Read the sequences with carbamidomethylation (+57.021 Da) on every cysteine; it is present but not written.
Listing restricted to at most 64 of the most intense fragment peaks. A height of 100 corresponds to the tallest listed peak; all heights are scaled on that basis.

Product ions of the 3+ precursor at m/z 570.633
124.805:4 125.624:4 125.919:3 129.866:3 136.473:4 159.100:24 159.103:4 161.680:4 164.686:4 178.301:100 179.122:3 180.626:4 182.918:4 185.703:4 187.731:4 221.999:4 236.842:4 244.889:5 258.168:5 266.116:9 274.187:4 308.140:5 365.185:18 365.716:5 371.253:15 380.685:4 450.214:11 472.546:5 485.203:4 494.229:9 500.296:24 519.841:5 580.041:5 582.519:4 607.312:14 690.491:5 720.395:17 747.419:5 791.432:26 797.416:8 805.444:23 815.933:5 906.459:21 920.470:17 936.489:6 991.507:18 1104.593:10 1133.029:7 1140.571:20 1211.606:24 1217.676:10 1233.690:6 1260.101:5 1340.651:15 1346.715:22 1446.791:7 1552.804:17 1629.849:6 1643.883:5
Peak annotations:
159.100 z1
258.168 z2
266.116 c2
274.187 y2
365.185 c3
371.253 z3
494.229 c4
500.296 z4
607.312 c5
720.395 c6
791.432 c7
805.444 z7
906.459 c8
920.470 z8
936.489 y8
991.507 z9
1104.593 z10
1140.571 c10
1211.606 c11
1217.676 z11
1233.690 y11
1340.651 c12
1346.715 z12
1446.791 z13+H
1552.804 c14
Proposed sequence: TM[+15.9949]VEIIADHPAELVR (high)
Cleavages seen: 12 of 14 | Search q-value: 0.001 | Precursor neutral mass: 1708.877 Da | Order not shown by the fragments: T1-M2, H9-P10

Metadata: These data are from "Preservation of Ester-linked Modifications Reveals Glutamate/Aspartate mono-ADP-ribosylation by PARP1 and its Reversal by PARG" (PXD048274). The biological source of the sample is Homo sapiens. Proteins were subjected to digestion with trypsin. Instrument: Orbitrap Fusion Lumos; fragmentation: ETD.